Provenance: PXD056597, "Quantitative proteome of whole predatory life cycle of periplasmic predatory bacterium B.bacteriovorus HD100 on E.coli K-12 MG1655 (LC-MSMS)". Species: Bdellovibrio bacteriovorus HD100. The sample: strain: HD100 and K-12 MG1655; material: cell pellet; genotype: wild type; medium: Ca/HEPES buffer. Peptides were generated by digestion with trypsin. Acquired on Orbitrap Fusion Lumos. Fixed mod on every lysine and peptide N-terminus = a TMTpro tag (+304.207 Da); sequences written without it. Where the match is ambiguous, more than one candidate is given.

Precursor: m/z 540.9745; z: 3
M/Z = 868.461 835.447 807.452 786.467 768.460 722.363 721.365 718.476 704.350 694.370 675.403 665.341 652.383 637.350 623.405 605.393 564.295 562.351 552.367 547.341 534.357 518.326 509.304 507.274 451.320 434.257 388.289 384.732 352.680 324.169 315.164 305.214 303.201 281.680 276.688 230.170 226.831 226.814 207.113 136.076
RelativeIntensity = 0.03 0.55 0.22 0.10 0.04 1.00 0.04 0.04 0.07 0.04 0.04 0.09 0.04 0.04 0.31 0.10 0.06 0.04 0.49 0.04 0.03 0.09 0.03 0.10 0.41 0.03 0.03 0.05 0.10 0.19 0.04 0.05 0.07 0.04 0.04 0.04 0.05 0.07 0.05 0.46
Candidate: SDGTGLYATK (99%)
Precursor mass error: +0.1 ppm; Intensity explained: 81%; Bond coverage: 8 of 9; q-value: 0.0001; Protein: Arginine--tRNA ligase (argS, Q6MLI2); Neutral mass: 1619.902 Da
Peak annotations:
136.076 → immonium Y
276.688 → y2^2+
303.201 → y3-18^2+
305.214 → intact tag
384.732 → y4-18^2+
451.320 → y1
507.274 → b2
534.357 → y2-18
552.367 → y2
564.295 → b3
605.393 → y3-18
623.405 → y3
637.350 → a4
665.341 → b4
694.370 → a5
704.350 → b5-18
722.363 → b5
768.460 → y4-18
786.467 → y4
807.452 → a6
835.447 → b6